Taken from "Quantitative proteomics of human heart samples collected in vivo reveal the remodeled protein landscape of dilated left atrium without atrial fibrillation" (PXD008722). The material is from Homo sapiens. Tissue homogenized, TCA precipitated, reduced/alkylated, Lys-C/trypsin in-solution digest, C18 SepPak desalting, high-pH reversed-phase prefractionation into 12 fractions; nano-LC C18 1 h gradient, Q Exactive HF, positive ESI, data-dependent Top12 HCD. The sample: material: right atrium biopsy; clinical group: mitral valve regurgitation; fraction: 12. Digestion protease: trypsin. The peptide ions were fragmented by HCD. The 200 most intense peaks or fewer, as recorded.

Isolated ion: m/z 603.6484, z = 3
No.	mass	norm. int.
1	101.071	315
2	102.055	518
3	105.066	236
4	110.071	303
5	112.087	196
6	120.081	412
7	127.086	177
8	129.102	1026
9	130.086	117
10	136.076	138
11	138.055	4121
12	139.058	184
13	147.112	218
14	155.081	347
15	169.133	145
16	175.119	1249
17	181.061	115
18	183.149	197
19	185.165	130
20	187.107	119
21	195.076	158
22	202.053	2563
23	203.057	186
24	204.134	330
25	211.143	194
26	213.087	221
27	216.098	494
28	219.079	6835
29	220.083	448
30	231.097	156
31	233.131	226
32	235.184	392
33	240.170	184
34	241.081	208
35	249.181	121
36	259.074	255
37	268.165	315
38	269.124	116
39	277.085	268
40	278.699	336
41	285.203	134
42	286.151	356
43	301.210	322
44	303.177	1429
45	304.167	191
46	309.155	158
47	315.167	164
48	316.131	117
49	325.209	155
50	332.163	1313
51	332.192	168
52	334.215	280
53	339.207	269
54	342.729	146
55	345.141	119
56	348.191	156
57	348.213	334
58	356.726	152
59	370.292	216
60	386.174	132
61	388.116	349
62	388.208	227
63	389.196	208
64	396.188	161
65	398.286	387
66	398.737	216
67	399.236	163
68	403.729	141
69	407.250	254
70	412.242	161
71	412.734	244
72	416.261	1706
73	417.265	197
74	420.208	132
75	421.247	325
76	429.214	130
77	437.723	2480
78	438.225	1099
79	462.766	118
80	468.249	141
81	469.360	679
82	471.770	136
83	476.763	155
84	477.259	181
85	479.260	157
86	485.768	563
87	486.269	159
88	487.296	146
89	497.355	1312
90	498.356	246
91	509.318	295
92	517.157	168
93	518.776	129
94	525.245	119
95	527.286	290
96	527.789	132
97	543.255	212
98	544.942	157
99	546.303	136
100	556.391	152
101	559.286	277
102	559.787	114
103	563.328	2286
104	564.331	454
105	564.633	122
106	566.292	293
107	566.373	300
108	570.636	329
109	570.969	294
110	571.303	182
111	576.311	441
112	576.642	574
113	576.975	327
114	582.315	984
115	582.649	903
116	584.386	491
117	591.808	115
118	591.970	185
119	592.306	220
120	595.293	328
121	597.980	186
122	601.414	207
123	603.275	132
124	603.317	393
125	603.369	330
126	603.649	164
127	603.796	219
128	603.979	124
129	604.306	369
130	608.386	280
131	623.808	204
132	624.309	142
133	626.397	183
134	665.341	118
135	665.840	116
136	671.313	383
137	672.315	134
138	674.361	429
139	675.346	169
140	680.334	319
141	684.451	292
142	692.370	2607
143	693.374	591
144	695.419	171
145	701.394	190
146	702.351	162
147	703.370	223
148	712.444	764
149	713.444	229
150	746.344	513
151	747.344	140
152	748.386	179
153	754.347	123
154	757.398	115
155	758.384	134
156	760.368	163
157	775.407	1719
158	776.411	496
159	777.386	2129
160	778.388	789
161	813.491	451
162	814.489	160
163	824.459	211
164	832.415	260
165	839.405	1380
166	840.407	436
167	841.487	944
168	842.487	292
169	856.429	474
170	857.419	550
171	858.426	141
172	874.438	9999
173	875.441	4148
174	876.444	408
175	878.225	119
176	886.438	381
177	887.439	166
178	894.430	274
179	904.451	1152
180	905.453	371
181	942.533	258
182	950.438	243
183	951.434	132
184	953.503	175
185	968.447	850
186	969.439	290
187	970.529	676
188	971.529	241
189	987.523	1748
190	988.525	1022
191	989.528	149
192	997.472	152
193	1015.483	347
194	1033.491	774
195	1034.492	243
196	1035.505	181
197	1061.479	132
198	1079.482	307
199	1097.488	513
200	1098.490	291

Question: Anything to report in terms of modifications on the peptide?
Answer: Yes, modified as follows: oxidation on M9.

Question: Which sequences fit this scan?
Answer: RKLVSQEEM[+15.9949]EFIQR (prob. 0.99)

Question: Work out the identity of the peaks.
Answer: {"101.071": "imm(Q)", "102.055": "imm(E)", "112.087": "imm(R-NH3)", "120.081": "imm(F)", "175.119": "y1+", "249.181": "b4++", "285.203": "b2+", "286.151": "y2-NH3+", "303.177": "y2+", "315.167": "int(VSQ)", "345.141": "int(SQE)", "348.213": "b6-NH3++", "356.726": "b6++", "370.292": "a3+", "388.208": "y6-CH4SO++", "398.286": "b3+", "412.242": "b7-H2O++", "412.734": "b7-NH3++", "416.261": "y3+", "417.265": "y3+ iso1", "420.208": "y6++", "421.247": "b7++", "469.360": "a4+", "476.763": "b8-H2O++", "477.259": "b8-NH3++", "485.768": "b8++", "486.269": "b8++ iso1", "497.355": "b4+", "498.356": "b4+ iso1", "546.303": "y4-NH3+", "556.391": "a5+", "559.286": "b9++", "559.787": "b9++ iso1", "563.328": "y4+", "564.331": "y4+ iso1", "566.373": "b5-H2O+", "582.315": "precursor-CH4SO+++", "582.649": "precursor-CH4SO+++ iso1", "584.386": "b5+", "603.649": "precursor+++", "603.979": "precursor+++ iso1", "623.808": "b10++", "624.309": "b10++ iso1", "674.361": "y5-H2O+", "675.346": "y5-NH3+", "684.451": "a6+", "692.370": "y5+", "693.374": "y5+ iso1", "695.419": "b6-NH3+", "712.444": "b6+", "713.444": "b6+ iso1", "775.407": "y6-CH4SO+", "776.411": "y6-CH4SO+ iso1", "813.491": "a7+", "814.489": "a7+ iso1", "824.459": "b7-NH3+", "839.405": "y6+", "840.407": "y6+ iso1", "841.487": "b7+", "842.487": "b7+ iso1", "904.451": "y7-CH4SO+", "905.453": "y7-CH4SO+ iso1", "942.533": "a8+", "950.438": "y7-H2O+", "951.434": "y7-H2O+ iso1", "953.503": "b8-NH3+", "968.447": "y7+", "970.529": "b8+", "971.529": "b8+ iso1", "1033.491": "y8-CH4SO+", "1034.492": "y8-CH4SO+ iso1", "1079.482": "y8-H2O+", "1097.488": "y8+", "1098.490": "y8+ iso1"}
Apparently also in the isolation window: AM[+15.9949]LPPNSFQGK, charge 2, m/z 603.30; its peaks: y1+ 147.112, y2+ 204.134, b2+ 219.079, b3+ 332.163, y3+ 332.192, b4+ 429.214, y4+ 479.260, y5+ 566.292, y6+ 680.334, y7+ 777.386, y8+ 874.438, y9+ 987.523